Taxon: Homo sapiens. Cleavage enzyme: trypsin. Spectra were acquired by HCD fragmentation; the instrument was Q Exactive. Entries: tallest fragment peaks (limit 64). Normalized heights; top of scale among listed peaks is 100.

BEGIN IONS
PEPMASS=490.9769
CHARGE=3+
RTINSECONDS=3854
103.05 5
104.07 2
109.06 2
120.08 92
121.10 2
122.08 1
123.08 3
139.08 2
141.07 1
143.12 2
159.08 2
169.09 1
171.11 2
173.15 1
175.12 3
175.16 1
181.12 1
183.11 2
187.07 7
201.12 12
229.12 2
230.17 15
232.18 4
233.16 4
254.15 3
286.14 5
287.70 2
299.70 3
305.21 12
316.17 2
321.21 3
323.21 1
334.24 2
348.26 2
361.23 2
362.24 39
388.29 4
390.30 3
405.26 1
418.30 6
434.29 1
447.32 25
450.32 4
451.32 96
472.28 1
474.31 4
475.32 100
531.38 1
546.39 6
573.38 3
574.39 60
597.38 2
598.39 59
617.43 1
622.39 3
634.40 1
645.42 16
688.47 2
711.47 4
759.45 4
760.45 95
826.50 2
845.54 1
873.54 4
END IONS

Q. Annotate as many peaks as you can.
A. 451.32: y1, 598.39: y2, 299.70: y2^2, 711.47: y3, 826.50: y4, 362.24: b1, 475.32: b2, 574.39: b3, 645.42: b4, 760.45: b5, 873.54: b6, 434.29: y1-NH3, 334.24: a1, 447.32: a2, 546.39: a3, 617.43: a4, 845.54: a6, 143.12: internal VA-CO, 159.08: internal AD-CO, 171.11: internal VA, 187.07: internal AD, 201.12: internal DL-CO, 229.12: internal DL, 286.14: internal VAD, 120.08: Imm-F, 305.21: intact tag

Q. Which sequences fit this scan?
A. (tmtpro)-GIVADLFK(tmtpro) (prob. 99%)

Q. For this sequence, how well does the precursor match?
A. The computed m/z is 490.9774; the error is therefore -1.0 ppm.

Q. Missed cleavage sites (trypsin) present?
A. Zero missed sites.

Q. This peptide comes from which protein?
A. Electron transfer flavoprotein subunit alpha, mitochondrial (ETFA, P13804), residues 314 to 321.